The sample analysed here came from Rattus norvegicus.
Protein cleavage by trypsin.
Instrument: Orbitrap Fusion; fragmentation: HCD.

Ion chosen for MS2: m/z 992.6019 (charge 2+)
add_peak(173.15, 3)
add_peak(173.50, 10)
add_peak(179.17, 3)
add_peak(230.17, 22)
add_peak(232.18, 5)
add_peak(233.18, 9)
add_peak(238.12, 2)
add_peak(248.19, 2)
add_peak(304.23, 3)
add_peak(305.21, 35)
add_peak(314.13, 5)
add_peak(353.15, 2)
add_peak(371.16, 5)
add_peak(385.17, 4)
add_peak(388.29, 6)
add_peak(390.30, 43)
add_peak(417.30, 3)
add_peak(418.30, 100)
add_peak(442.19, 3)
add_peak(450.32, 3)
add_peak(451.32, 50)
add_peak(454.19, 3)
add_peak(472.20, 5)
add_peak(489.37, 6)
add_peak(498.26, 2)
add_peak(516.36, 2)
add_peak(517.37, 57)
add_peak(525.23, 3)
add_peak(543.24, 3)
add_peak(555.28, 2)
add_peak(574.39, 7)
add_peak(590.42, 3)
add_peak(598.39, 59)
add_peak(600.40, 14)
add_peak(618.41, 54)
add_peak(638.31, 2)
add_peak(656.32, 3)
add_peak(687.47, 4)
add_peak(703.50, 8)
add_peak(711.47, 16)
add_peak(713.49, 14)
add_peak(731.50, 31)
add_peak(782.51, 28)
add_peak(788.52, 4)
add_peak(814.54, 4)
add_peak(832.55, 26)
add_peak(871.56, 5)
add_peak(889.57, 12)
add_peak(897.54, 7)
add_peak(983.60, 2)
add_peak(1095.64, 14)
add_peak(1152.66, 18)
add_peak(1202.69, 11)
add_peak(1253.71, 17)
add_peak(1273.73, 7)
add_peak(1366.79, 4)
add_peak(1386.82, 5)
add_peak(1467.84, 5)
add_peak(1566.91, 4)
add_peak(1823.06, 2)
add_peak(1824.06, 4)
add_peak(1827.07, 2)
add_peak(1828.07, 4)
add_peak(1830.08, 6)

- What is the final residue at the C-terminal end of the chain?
  It is lysine (K).

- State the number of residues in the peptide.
  13 residues.

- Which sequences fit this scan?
  [TMTpro]-IVTITGPTDAIFK[TMTpro] (99%)

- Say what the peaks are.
  305.21,intact tag
314.13,internal PTD
371.16,internal GPTD
385.17,internal PTDA
390.30,a1+
418.30,b1+
451.32,y1+
489.37,a2+
498.26,internal PTDAI
517.37,b2+
590.42,a3+
598.39,y2+
600.40,b3-H2O+
618.41,b3+
703.50,a4+
711.47,y3+
713.49,b4-H2O+
731.50,b4+
782.51,y4+
814.54,b5-H2O+
832.55,b5+
871.56,b6-H2O+
889.57,b6+
897.54,y5+
983.60,precursor-H2O++
1095.64,y7+
1152.66,y8+
1202.69,b9+
1253.71,y9+
1273.73,b10+
1366.79,y10+
1386.82,b11+
1467.84,y11+
1566.91,y12+

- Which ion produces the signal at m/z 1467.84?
  m/z 1467.84 is y11+: the last 11 residues (TITGPTDAIFK), charge 1+.

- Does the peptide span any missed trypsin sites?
  Count: 0.

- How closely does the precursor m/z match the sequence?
  Calculated m/z: 992.6024; error: -0.5 ppm.

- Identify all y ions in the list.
  y1, y2, y3, y4, y5, y7, y8, y9, y10, y11 and y12.